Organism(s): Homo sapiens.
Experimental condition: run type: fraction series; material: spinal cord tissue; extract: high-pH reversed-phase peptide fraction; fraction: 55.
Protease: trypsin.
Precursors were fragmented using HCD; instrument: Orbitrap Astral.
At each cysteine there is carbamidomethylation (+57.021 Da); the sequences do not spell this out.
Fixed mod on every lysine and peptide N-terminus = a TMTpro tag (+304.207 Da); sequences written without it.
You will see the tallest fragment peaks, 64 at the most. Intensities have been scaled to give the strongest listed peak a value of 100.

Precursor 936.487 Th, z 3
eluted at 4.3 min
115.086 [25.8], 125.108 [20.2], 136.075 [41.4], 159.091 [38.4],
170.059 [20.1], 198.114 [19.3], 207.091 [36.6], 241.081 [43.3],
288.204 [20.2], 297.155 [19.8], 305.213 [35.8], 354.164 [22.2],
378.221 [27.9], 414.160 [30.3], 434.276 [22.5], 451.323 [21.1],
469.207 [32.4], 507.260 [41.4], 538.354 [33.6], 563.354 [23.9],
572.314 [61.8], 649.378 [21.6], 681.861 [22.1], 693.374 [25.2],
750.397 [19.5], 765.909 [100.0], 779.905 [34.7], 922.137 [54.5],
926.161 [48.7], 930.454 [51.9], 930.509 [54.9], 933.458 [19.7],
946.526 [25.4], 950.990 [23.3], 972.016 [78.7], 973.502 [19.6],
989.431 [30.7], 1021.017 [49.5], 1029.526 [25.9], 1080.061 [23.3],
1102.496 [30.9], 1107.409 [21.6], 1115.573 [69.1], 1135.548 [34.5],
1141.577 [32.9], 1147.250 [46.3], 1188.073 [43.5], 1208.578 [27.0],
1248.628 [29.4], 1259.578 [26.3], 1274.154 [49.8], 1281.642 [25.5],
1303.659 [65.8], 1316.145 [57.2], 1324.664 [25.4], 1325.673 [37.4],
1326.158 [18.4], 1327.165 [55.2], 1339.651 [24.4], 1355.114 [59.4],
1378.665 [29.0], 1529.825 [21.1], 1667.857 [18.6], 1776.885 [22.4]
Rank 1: SGEATDGARPQALPEPMQESK 90%
PTMs: only the fixed ones
Theoretical neutral mass: 2806.4417 Da
Backbone bonds with an ion: 8 of 20
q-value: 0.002
Source protein: Chromogranin-A (CHGA, P10645)
Taxon: Homo sapiens
Precursor neutral mass: 2806.439 Da
Order not shown by the fragments: S1-E3, G7-A12, P14-E19
What each peak is:
| m/z | ion |
|---|---|
| 972.016 | y15(2+) |
| 1115.573 | y18(2+) |
| 1021.017 | y16-NH3(2+) |
| 305.213 | tag ion |
| 779.905 | b13(2+) |
| 1135.548 | b19(2+) |
| 538.354 | y2 |
| 1029.526 | y16(2+) |
| 1080.061 | y17(2+) |
| 681.861 | y9(2+) |
| 649.378 | y3-H2O |
| 451.323 | y1 |
| 750.397 | b5 |